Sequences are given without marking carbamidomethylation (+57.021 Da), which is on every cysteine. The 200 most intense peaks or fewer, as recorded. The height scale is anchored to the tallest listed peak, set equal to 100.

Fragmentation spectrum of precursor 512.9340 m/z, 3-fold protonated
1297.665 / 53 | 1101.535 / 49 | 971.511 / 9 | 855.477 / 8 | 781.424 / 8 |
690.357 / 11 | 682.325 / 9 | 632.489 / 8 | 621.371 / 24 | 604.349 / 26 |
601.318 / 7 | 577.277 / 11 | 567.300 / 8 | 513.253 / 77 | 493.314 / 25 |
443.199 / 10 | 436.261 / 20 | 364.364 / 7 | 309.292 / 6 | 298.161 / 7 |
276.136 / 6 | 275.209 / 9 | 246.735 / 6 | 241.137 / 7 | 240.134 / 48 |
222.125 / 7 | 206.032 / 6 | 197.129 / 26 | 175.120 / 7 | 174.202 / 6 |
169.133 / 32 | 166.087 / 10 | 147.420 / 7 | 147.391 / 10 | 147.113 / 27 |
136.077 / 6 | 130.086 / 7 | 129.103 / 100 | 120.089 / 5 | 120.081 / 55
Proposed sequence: (pyro)-QKPVMDSFQAFKK [high, 99%]
Chemical formula: C71H109N17O19S
Monoisotopic mass: 1535.7806 Da
Precursor mass error: -0.3 ppm
Intensity explained: 72%
Bond coverage: 8 of 12
Observed mass: 1535.780 Da
Assigned peaks:
m/z 147.113: y1
m/z 275.209: y2
m/z 493.314: y4
m/z 621.371: y5
m/z 855.477: y7
m/z 1101.535: y9
m/z 1297.665: y11
m/z 240.134: b2
m/z 436.261: b4
m/z 567.300: b5
m/z 682.325: b6
m/z 129.103: y1-H2O
m/z 130.086: y1-NH3
m/z 604.349: y5-NH3
m/z 222.125: b2-H2O
m/z 169.133: int. PV-CO
m/z 197.129: int. PV
m/z 276.136: int. FQ
m/z 443.199: int. PVMD
m/z 120.081: imm. F
m/z 241.137: b2 iso1

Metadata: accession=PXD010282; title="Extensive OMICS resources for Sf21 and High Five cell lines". Species listed for the study: Spodoptera frugiperda and Trichoplusia ni. Conditions of this sample: strain: High Five; material: cells; extract: tryptic peptides, high pH reversed-phase prefractionated; method: MaxQuant Andromeda peak list, HCD FTMS. Proteolytic enzyme: trypsin. Multiply charged fragments may be listed at their singly charged m/z, since the data were charge-deconvoluted.